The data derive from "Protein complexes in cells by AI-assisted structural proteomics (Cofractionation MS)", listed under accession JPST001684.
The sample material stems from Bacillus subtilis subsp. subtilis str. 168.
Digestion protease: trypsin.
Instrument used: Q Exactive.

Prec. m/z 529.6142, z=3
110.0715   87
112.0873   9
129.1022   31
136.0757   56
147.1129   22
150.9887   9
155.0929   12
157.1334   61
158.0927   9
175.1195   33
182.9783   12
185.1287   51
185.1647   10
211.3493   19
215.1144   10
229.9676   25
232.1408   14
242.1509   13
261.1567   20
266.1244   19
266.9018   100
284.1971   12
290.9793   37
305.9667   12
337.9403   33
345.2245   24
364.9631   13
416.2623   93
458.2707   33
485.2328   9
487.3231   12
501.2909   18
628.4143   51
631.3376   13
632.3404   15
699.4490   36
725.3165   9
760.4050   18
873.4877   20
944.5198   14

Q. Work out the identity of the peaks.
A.
110.0715  imm H
112.0873  imm R-NH3
136.0757  imm Y
157.1334  int IA-CO
158.0927  y1-NH3
175.1195  y1
185.1287  int IA
215.1144  y2-NH3
232.1408  y2
242.1509  int AIG
266.1244  b2
284.1971  int AVI
345.2245  y3
416.2623  y4
628.4143  y6
699.4490  y7
725.3165  b6

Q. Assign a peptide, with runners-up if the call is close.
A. HQSKDEYAVIAIGR
Assignment confidence: almost certain, 99%

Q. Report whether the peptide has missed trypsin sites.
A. Yes, 1; the enzyme did not cut after K4.